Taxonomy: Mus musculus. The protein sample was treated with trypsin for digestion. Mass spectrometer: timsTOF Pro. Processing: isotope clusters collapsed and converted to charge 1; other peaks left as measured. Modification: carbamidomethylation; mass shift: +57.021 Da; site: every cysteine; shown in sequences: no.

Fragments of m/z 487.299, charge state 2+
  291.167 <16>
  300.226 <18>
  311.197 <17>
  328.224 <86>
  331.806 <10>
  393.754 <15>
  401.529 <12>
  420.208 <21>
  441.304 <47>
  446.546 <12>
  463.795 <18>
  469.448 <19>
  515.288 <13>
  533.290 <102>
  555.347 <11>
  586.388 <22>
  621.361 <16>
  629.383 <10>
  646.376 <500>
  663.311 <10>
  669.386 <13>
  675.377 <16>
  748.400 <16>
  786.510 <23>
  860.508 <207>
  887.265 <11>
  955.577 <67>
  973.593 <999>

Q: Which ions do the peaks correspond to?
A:
291.167,y3
420.208,y4
533.290,y5
646.376,y6
860.508,y7
328.224,b2
441.304,b3
515.288,y5-H2O
311.197,b2-NH3
300.226,a2
973.593,p

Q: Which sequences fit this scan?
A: {"IK[hydroxyisobutyryl]LIEGSK": "90%"}

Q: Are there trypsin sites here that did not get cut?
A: No.

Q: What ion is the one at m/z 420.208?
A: m/z 420.208 is assigned as y4, that is, the last 4 residues (EGSK), charge 1+.